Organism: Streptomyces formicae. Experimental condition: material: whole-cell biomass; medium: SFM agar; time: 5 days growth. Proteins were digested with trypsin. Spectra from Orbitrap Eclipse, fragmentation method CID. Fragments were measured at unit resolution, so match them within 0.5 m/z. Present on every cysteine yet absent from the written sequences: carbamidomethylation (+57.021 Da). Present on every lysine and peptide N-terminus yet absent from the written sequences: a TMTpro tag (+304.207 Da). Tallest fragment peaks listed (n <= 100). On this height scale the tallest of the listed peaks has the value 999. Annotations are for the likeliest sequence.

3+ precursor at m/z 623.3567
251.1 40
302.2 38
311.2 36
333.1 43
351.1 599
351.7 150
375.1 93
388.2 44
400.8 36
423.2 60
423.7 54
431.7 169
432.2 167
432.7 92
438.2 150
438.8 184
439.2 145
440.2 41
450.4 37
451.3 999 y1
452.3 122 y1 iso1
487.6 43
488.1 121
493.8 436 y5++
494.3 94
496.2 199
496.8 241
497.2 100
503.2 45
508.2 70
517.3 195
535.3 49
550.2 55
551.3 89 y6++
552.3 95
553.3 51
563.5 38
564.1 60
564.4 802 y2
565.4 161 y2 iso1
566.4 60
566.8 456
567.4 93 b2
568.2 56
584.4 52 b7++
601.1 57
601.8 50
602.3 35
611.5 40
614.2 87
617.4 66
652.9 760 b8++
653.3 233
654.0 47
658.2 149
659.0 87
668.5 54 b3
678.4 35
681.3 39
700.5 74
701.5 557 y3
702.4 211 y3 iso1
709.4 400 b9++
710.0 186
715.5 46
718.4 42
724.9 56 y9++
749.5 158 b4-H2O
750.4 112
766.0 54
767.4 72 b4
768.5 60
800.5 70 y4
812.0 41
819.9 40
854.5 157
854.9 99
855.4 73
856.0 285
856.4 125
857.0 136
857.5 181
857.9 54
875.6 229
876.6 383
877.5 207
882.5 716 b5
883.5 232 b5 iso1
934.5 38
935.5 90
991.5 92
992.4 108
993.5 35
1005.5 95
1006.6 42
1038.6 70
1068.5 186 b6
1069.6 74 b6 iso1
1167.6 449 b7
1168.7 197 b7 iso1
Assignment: DFTVDWVHLK
Reliability: confident
Formula: C76[13C]14H136N16[15N]4O22 | Theoretical neutral mass: 1867.0489 Da | Precursor error: -0.3 ppm | Explained intensity: 46% | Protein match: Pup--protein ligase (pafA, A0ABY3WNA6) | Location: 415-424 | Order not fixed by the main ion series: none